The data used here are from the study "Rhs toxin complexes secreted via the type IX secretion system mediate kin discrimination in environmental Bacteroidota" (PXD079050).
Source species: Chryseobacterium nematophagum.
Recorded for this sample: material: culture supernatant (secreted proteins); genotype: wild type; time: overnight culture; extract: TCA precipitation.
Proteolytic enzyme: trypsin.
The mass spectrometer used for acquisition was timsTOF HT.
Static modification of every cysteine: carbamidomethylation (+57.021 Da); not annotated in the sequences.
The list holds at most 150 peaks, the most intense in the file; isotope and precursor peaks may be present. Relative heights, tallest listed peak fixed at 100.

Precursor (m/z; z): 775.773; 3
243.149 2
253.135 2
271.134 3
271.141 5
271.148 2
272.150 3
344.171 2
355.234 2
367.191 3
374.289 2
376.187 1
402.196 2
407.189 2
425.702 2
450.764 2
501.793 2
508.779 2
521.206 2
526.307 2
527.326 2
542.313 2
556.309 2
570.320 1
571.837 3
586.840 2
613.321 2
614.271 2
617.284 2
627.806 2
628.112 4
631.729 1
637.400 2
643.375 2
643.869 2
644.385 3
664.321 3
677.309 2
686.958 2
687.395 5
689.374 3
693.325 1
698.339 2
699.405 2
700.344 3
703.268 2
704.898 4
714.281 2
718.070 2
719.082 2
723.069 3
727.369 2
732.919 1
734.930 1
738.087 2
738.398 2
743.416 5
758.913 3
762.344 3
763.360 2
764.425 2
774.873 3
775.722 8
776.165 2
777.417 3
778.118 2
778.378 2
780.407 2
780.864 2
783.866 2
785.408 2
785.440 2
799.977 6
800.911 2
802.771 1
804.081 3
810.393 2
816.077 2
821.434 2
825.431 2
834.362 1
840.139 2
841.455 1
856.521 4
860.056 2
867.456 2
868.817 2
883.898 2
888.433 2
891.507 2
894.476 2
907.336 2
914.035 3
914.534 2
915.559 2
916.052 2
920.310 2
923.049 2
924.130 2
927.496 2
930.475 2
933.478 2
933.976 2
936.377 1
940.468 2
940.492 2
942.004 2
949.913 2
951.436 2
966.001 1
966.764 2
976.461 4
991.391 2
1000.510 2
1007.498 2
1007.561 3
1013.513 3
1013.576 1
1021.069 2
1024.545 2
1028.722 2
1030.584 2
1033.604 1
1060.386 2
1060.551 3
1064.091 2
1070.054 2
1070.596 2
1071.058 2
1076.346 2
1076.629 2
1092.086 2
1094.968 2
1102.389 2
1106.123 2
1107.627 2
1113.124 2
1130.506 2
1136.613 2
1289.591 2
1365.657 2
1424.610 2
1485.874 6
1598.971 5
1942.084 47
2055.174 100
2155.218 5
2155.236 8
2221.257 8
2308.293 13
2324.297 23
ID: NGVLDDLLLSINSGKGENILIK
Confidence: 90%
Elemental formula: C102H177N27O34 | Theoretical neutral mass: 2324.2951 Da | Matched intensity: 38% | Backbone bonds with an ion: 9 of 21 | Protein: DUF4252 domain-containing protein (D1632_18020, A0A3M7L650) | Measured neutral mass: 2324.297 Da
Assigned peaks: 2055.174 = y19; 1942.084 = y18; 1485.874 = y14; 799.977 = y15++; 1598.971 = y15; 271.141 = b3; 856.521 = y16++; 914.035 = y17++; 367.191 = b4-NH3; 243.149 = a3; 402.196 = int SINS; 727.369 = b7; 914.534 = y17++ M+1; 586.840 = y11++; 1136.613 = b11-NH3; 643.375 = y12++; 614.271 = b6; 1024.545 = b20-H2O++; 1106.123 = y21++; 734.930 = y14-NH3++